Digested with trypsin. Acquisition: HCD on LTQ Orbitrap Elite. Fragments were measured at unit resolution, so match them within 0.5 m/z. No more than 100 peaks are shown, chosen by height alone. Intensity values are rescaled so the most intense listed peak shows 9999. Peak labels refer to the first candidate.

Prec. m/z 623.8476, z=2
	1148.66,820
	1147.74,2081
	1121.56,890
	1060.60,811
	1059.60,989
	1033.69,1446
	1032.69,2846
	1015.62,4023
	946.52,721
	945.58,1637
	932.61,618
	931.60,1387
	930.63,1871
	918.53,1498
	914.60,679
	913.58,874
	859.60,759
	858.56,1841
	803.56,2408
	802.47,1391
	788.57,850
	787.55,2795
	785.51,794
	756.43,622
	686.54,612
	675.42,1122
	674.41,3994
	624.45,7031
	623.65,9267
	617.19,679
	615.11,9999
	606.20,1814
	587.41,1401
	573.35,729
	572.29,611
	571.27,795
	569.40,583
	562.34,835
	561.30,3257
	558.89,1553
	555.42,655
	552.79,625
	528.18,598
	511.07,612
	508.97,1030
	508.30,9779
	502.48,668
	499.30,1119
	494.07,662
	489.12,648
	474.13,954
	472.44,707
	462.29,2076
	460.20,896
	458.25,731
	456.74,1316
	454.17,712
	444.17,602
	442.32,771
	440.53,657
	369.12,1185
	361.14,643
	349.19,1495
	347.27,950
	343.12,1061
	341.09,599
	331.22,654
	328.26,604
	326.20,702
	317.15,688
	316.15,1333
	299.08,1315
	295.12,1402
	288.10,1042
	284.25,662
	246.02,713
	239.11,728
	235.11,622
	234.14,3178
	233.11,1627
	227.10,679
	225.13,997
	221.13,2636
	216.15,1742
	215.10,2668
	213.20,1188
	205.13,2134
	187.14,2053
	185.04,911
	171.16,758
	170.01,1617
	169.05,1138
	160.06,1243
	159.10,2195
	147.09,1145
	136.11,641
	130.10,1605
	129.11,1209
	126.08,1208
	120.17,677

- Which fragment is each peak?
  m/z 147.09: y1 +K
m/z 234.14: y2 +S
m/z 349.19: y3 +D
m/z 462.29: y4 +I
m/z 561.30: y5 +V
m/z 674.41: y6 +L
m/z 787.55: y7 +L
m/z 858.56: y8 +A
m/z 945.58: y9 +S
m/z 1032.69: y10 +S
m/z 1147.74: y11 +D
m/z 215.10: b2 +VD
m/z 460.20: b5 +SSA
m/z 573.35: b6 +L
m/z 686.54: b7 +L
m/z 785.51: b8 +V
m/z 129.11: y1-H2O
m/z 130.10: y1-NH3
m/z 331.22: y3-H2O
m/z 444.17: y4-H2O
m/z 1015.62: y10-NH3
m/z 284.25: b3-H2O
m/z 442.32: b5-H2O
m/z 555.42: b6-H2O
m/z 187.14: a2
m/z 361.14: a4
m/z 615.11: parent-H2O^2
m/z 562.34: y5 13C
m/z 675.42: y6 13C
m/z 788.57: y7 13C
m/z 859.60: y8 13C
m/z 946.52: y9 13C
m/z 1033.69: y10 13C
m/z 1148.66: y11 13C

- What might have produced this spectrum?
  VDSSALLVIDSK
Certainty: 0.99
Other possibilities: nothing close

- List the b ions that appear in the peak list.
  b2, b5, b6, b7 and b8.

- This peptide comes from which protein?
  Large ribosomal subunit protein uL4 (rplD, B8I7Y0, Ruminiclostridium cellulolyticum), residues 148 to 159.